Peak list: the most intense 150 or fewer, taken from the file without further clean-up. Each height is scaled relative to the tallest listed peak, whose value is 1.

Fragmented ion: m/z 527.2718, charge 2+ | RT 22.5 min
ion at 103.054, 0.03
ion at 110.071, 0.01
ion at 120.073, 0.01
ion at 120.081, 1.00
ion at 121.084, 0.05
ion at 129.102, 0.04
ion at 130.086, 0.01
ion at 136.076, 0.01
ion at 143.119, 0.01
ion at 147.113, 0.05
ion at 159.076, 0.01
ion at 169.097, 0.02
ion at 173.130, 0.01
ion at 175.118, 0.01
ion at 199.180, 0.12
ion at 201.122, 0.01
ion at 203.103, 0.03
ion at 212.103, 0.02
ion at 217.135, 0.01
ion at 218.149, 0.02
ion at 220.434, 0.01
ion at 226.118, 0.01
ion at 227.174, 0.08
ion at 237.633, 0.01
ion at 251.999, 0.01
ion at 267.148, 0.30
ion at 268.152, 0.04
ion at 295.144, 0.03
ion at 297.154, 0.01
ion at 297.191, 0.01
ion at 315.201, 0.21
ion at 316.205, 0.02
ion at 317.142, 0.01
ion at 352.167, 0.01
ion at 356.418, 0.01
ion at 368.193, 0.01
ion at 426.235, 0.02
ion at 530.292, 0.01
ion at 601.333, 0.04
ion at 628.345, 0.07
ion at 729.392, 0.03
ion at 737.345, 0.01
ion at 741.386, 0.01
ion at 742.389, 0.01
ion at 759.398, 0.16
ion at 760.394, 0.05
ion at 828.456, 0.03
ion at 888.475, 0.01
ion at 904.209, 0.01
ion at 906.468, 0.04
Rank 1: FFGTASQPAK (99%)
Mods: none; Molecular formula: C49H72N12O14; Theoretical neutral mass: 1052.5291 Da; Precursor error: -0.0 ppm; Matched intensity: 80%; Cleavages seen: 8 of 9; Neutral mass: 1052.529 Da; Stretches of unproven order: S6-Q7
Interpreted peaks: 147.11 -> y1, 218.15 -> y2, 315.20 -> y3, 530.29 -> y5, 601.33 -> y6, 759.40 -> y8, 906.47 -> y9, 295.14 -> b2, 352.17 -> b3, 129.10 -> y1-H2O, 130.09 -> y1-NH3, 201.12 -> y2-NH3, 297.19 -> y3-H2O, 426.24 -> y4-NH3, 741.39 -> y8-H2O, 267.15 -> a2, 159.08 -> int(GT), 169.10 -> int(PA), 226.12 -> int(QP), 297.15 -> int(QPA), 317.14 -> int(GTAS), 120.08 -> imm F, 121.08 -> imm F 13C, 268.15 -> a2 13C, 316.21 -> y3 13C, 742.39 -> y8-H2O 13C, 760.39 -> y8 13C

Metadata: Sample organism: Prorocentrum donghaiense. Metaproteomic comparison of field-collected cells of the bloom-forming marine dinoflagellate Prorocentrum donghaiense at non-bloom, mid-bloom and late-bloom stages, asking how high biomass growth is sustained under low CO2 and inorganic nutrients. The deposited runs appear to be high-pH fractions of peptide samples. Experimental condition: material: cells (field phytoplankton); setting: coastal sea, dinoflagellate bloom area; extract: tryptic peptides, high-pH reversed-phase fraction. The digesting enzyme was trypsin. The mass spectrometer used was Q Exactive HF, with HCD as the fragmentation method.